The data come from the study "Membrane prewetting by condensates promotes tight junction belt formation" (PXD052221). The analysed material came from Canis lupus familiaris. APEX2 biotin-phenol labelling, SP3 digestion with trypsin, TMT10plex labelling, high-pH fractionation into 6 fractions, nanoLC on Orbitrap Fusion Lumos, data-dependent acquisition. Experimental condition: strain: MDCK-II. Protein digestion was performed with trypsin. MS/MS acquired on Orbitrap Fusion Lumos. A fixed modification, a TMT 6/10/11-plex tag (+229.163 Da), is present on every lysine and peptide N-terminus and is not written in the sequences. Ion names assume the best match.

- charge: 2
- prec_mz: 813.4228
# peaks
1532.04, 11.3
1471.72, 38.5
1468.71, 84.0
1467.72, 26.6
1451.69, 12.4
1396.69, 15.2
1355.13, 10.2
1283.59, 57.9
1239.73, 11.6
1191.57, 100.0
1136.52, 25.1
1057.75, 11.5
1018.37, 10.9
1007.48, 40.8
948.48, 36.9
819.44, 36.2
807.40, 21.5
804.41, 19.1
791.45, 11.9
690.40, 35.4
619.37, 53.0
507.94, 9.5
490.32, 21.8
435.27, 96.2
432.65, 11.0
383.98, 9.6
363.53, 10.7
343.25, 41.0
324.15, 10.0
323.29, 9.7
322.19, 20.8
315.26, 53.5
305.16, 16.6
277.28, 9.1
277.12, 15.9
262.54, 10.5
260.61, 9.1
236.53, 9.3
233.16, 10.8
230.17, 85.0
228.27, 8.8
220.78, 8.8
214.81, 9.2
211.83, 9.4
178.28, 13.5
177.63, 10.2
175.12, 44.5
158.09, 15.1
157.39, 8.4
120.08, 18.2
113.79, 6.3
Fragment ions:
120.08,Imm-F
158.09,y1-NH3+
175.12,y1+
230.17,tag ion
277.12,internal-FE
305.16,y2-NH3+
315.26,a1+
322.19,y2+
343.25,b1+
435.27,y3+
490.32,b2+
619.37,b3+
690.40,b4+
791.45,a5+
804.41,p-H2O++
807.40,y6+
819.44,b5+
948.48,b6+
1007.48,y8+
1136.52,y9+
1191.57,b8+
1283.59,y10+
Putative peptide: LFEAEEQDLFR, probability 0.99
Mods: only the fixed ones
Molecular formula: C71[13C]4H113N16[15N]O23
Calculated mass: 1624.8300 Da
Error: +0.7 ppm
Cleavages seen: 9 of 10
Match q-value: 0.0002
Protein: EH domain containing 3 (EHD3, A0A8C0SE95)
Organism: Canis lupus
Stretches of unproven order: Q7-D8